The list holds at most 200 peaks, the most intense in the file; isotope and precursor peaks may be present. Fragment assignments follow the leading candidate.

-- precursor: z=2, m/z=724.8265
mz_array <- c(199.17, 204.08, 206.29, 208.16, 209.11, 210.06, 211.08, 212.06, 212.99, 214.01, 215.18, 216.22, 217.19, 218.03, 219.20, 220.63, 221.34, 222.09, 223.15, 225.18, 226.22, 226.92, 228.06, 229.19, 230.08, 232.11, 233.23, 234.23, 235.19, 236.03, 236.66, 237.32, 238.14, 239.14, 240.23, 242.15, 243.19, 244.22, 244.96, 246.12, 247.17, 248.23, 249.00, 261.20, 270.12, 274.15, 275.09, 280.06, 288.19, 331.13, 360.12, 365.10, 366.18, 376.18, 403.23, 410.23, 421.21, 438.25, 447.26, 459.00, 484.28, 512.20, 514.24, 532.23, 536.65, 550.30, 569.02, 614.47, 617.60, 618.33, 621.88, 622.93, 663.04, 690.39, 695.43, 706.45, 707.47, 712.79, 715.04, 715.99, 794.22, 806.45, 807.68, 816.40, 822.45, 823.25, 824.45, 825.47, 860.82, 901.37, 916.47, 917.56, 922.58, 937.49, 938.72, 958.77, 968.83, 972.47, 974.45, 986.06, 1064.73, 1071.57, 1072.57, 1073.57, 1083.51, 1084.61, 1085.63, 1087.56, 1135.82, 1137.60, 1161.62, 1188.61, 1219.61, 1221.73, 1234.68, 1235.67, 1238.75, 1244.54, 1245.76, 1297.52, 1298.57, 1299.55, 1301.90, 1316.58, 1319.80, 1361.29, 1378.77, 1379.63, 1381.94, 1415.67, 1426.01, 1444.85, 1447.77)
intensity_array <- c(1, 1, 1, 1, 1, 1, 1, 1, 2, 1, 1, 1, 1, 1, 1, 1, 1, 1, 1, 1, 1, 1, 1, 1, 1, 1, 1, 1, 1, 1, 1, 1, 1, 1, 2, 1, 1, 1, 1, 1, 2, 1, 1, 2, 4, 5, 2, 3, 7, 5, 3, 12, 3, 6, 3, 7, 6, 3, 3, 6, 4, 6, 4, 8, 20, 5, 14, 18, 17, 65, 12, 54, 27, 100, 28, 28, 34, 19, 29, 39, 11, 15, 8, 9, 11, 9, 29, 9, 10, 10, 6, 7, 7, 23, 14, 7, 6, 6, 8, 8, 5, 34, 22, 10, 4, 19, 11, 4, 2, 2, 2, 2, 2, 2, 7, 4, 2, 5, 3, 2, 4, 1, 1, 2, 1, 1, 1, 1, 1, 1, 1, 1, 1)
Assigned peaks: y2 288.19, b3 365.10, b3 isotope 366.18, y3 403.23, a4 484.28, b4 512.20, y4-H2O 514.24, y4 532.23, y9 2+ 622.93, y5 695.43, precursor-H2O 2+ 715.99, y6-H2O 806.45, y6 824.45, y6 isotope 825.47, b7 917.56, y7 937.49, y8 1084.61, y8 isotope 1085.63, y9 1244.54, b10 1298.57, b10 isotope 1299.55
ID: GFC[+57.0215]FLEYEDHK[+4.0251] - very high
Modifications: carbamidomethylation on C3 and a SILAC label on K11; Calculated monoisotopic mass: 1447.6380 Da; Matched intensity: 29%; Bonds covered: 9 of 10; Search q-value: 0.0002

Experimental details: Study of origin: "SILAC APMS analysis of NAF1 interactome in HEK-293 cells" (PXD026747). The sample is from Homo sapiens. Conditions of this sample: strain: Flp-In T-REx 293; material: cells; time: 3 h induction. The protein sample was treated with trypsin for digestion. Instrument: LTQ Orbitrap Elite. Expect fragment mass errors of up to 0.5 m/z.